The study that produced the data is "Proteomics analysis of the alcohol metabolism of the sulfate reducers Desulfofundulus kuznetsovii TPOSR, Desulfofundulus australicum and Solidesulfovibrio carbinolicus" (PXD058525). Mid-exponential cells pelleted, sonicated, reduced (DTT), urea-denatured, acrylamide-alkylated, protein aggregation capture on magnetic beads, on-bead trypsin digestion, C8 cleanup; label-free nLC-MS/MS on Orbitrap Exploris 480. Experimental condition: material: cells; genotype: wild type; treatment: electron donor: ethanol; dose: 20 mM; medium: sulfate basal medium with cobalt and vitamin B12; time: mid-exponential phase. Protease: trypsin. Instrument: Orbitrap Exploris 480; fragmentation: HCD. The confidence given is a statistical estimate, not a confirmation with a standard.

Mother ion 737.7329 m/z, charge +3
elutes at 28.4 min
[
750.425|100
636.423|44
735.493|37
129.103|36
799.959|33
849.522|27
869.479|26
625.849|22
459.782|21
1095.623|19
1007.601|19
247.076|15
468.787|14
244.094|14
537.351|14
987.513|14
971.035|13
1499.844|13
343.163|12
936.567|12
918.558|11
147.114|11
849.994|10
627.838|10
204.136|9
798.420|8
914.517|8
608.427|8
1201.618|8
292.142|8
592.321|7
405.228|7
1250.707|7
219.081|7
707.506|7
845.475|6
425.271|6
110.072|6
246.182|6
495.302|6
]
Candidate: DMVKPGAVIVDVGMNRLPDGK [probable, 90%]
Mods: none; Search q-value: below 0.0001; Neutral mass: 2210.177 Da; Stretches of unproven order: D1-M2, V3-K4, P5-V8, I9-V10, D11-V12, G13-D19
Assigned peaks:
[
750.425|100 n/a
636.423|44 n/a
735.493|37 n/a
129.103|36 y1-H2O
799.959|33 n/a
849.522|27 n/a
869.479|26 y17²⁺
625.849|22 n/a
459.782|21 n/a
1095.623|19 n/a
1007.601|19 n/a
247.076|15 b2
468.787|14 n/a
244.094|14 n/a
537.351|14 n/a
987.513|14 y9
971.035|13 n/a
1499.844|13 n/a
343.163|12 n/a
936.567|12 n/a
918.558|11 n/a
147.114|11 y1
849.994|10 n/a
627.838|10 n/a
204.136|9 y2
798.420|8 b8
914.517|8 n/a
608.427|8 n/a
1201.618|8 y11
292.142|8 n/a
592.321|7 n/a
405.228|7 n/a
1250.707|7 n/a
219.081|7 a2
707.506|7 n/a
845.475|6 n/a
425.271|6 n/a
110.072|6 n/a
246.182|6 n/a
495.302|6 n/a
]
Probably co-isolated: RPLIGVVNSANEVVPGHIHLNTIAEAVK/4 at m/z 737.67, with y2 246.182, b5 537.351, b6 636.423, b7 735.493, y8 845.475, b9 936.567, b10 1007.601, y10 1095.623, y14 1499.844